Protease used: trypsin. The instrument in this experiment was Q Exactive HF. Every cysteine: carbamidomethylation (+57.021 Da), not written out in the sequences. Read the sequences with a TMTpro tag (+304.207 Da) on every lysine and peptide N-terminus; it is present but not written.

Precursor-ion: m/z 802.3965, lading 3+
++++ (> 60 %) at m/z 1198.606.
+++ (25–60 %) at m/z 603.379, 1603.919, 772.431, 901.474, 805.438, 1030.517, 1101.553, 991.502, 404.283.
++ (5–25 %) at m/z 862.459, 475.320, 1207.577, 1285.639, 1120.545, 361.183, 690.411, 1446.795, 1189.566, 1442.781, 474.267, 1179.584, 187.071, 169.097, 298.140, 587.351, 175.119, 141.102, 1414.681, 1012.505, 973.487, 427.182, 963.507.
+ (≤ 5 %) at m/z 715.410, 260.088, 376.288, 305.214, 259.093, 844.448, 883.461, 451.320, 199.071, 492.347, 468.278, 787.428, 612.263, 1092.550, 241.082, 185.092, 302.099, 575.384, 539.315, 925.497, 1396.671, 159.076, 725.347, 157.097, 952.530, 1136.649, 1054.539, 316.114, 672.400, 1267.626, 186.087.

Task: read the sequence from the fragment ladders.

The neutral mass is 2404.168 Da for the 3+ precursor at m/z 802.3965.

y series, reading in from the C-terminus, initial value water plus a proton (19.018):
y1 175.119: +156.101 = R
y? 361.183: +186.064 = a gap that fits W, or A + D, or E + G (order open)
y? 474.267: +113.084 = L/I
y? 587.351: +113.084 = L/I
y? 715.410: +128.059 = Q
y? 772.431: +57.021 = G
y? 901.474: +129.043 = E
y? 1030.517: +129.043 = E
y? 1101.553: +71.036 = A
y? 1198.606: +97.053 = P
y? 1285.639: +87.033 = S
y? 1414.681: +129.042 = E
Step from the last y ion to MH+: 990.49 = unidentified residues

b-ion ladder, read starting at the N-terminus, from a single proton (1.007):
b1 404.283: +403.276 = V with the terminal +304.21
b2 475.320: +71.037 = A
b3 603.379: +128.059 = Q
b4 690.411: +87.032 = S
b5 805.438: +115.027 = D
b6 862.459: +57.021 = G
b7 991.502: +129.043 = E
b8 1120.545: +129.043 = E
b9 1207.577: +87.032 = S

That gives VAQSDGEESPAEEGQLL[gap 186.064]R; these steps do not settle the rest. Read L as L or I.

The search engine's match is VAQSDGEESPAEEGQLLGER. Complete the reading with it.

186.064: GE, 186.064 by calculation
The peptide's calculated mass is 2404.168 Da.

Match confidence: 0.99
Peak identities: 141.102 int PA-CO, 157.097 int SP-CO, 159.076 int GE-CO, 169.097 int PA, 175.119 y1, 185.092 int SP, 186.087 int GQ, 187.071 int GE, 241.082 int EE-H2O, 259.093 int EE, 260.088 int SDG, 298.140 int PAE, 302.099 int DGE, 305.214 intact tag, 316.114 int GEE, 361.183 y3, 376.288 a1, 404.283 b1, 427.182 int PAEE, 474.267 y4, 475.320 b2, 575.384 a3, 587.351 y5, 603.379 b3, 612.263 int PAEEGQ, 672.400 b4-H2O, 690.411 b4, 715.410 y6, 772.431 y7, 787.428 b5-H2O, 805.438 b5, 844.448 b6-H2O, 862.459 b6, 883.461 y8-H2O, 901.474 y8, 963.507 a7, 973.487 b7-H2O, 991.502 b7, 1012.505 y9-H2O, 1030.517 y9, 1092.550 a8, 1101.553 y10, 1120.545 b8, 1179.584 a9, 1189.566 b9-H2O, 1198.606 y11, 1207.577 b9, 1267.626 y12-H2O, 1285.639 y12, 1396.671 y13-H2O, 1414.681 y13
Likely co-fragmented peptide: YALTGDEVK/2 at m/z 802.46, with 451.320 y1, 539.315 b2, 925.497 b6, 952.530 y6, 1054.539 b7, 1136.649 y8